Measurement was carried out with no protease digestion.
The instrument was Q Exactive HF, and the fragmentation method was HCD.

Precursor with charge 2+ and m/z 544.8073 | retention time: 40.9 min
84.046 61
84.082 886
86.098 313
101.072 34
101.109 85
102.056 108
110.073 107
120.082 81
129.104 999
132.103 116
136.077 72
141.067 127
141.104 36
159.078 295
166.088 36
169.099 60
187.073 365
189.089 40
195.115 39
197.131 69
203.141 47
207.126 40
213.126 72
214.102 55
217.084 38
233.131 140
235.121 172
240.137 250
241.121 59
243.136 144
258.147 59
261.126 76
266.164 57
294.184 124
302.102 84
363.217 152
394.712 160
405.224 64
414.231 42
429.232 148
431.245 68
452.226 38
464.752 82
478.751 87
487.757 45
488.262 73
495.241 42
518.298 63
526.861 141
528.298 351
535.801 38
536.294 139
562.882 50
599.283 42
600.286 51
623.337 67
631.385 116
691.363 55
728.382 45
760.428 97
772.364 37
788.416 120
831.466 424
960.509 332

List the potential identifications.
* KEAELTREL [0.99]

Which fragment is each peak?
y1 at 132.103, y4 at 518.298, y5 at 631.385, y6 at 760.428, y7 at 831.466, y8 at 960.509, b2 at 258.147, y2-H2O at 243.136, b2-H2O at 240.137, b2-NH3 at 241.121, a1 at 101.109, p-H2O(2+) at 535.801, p-NH3(2+) at 536.294, immonium E-H2O at 84.046, immonium K-NH3 at 84.082, immonium L/I at 86.098, immonium E at 102.056
Likely interfering peptide: GEDPYPHKF [z=2] - y1 at 166.088, b2 at 187.073, y2 at 294.184, b3 at 302.102, y3 at 431.245, y4 at 528.298, y5 at 691.363, y6 at 788.416